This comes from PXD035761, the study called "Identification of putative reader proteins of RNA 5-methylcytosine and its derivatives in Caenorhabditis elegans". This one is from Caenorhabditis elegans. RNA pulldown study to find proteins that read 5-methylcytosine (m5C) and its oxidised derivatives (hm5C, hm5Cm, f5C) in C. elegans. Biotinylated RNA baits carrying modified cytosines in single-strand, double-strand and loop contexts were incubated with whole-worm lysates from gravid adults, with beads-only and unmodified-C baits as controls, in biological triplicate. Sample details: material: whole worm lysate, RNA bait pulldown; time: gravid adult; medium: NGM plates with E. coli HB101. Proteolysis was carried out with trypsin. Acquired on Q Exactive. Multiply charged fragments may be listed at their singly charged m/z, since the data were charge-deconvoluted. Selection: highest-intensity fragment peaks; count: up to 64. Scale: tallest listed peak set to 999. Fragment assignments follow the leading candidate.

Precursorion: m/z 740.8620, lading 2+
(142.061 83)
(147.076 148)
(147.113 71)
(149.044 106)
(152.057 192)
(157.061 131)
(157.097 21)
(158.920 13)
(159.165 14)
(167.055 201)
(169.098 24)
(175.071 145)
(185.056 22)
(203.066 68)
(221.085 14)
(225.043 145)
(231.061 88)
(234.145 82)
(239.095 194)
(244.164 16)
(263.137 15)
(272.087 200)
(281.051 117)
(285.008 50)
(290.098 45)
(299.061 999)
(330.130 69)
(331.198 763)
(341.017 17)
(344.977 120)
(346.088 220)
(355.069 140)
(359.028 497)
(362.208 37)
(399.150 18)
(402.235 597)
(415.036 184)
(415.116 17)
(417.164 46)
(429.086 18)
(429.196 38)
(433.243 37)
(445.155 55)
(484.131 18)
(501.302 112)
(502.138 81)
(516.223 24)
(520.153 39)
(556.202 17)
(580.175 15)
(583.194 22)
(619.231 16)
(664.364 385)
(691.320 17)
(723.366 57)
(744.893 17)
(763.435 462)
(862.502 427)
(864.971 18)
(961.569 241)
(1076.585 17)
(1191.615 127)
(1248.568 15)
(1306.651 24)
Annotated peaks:
y3: 331.198
y4: 402.235
y7: 763.435
y8: 862.502
y6: 664.364
y9: 961.569
internal DN(deam)D: 346.088
b3-H2O: 272.087
a2: 147.076
b2: 175.071
b2-H2O: 157.061
y11: 1191.615
y5: 501.302
internal DN(deam): 231.061
y2: 234.145
b5-H2O: 502.138
y1: 147.113
internal N(deam)DV: 330.130
internal SD: 203.066
internal DN(deam)DV: 445.155
b3: 290.098
b5: 520.153
internal N(deam)DVV: 429.196
internal VVY: 362.208
internal VYVA: 433.243
y12: 1306.651
internal AP: 169.098
internal SD-H2O: 185.056
y10: 1076.585
internal VY: 263.137
Shortlist:
* SSDN(deam)DVVVYVAPSK (prob. 99%)
Formula: C64H101N15O25 | Monoisotopic mass: 1479.7093 Da | Explained intensity: 58% | Bond coverage: 12 of 13 | From protein: Uncharacterized helicase C28H8.3 (C28H8.3, Q09475) | Location: 826-839 | Protein's organism: Caenorhabditis elegans | Precursor neutral mass: 1479.709 Da